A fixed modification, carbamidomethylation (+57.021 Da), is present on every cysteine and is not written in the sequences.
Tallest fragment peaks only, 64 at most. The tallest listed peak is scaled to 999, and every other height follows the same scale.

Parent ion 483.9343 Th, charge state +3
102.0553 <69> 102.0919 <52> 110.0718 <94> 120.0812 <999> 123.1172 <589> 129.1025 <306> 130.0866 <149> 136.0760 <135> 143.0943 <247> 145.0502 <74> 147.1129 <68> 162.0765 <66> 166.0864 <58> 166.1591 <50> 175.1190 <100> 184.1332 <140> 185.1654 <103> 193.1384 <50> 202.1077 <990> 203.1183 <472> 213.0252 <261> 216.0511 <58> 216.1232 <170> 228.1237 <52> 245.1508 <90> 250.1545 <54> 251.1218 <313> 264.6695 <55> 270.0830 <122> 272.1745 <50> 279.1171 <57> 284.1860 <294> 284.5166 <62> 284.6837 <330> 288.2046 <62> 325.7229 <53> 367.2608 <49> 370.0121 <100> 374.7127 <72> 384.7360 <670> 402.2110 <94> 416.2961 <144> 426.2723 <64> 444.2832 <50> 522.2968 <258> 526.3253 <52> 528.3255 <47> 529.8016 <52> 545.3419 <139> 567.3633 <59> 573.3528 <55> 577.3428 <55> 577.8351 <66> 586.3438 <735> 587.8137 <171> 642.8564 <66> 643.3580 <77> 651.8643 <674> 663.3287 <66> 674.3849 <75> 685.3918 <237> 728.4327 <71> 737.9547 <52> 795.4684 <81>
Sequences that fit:
* FMIRDLEELRK - high
Chemical formula: C64H108N18O18S; Calculated monoisotopic mass: 1448.7810 Da; Matched intensity: 37%; Bond coverage: 8 of 10; Source protein: Eukaryotic initiation factor 4G (EIF4G2, D7G664); Protein positions: 125-135; Order not fixed by the main ion series: R4-D5, L9-R10
Peak identities:
  147.1129 y1
  416.2961 y3
  545.3419 y4
  674.3849 y5
  529.8016 y8^2
  586.3438 y9^2
  651.8643 y10^2
  279.1171 b2
  663.3287 b5
  129.1025 y1-H2O
  130.0866 y1-NH3
  577.3428 y9-H2O^2
  577.8351 y9-NH3^2
  642.8564 y10-H2O^2
  251.1218 a2
  102.0553 imm(E)
  120.0812 imm(F)
  643.3580 y10-H2O^2 M+1

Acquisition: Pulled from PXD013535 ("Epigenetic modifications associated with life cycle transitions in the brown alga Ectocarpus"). The biological material was derived from Ectocarpus siliculosus. Sample conditions: strain: Ec32; material: histones from isolated nuclei; extract: acid-extracted histones, SDS-PAGE gel band, protease digest. The digestion used trypsin. How were the spectra acquired? On Q Exactive HF-X, using HCD.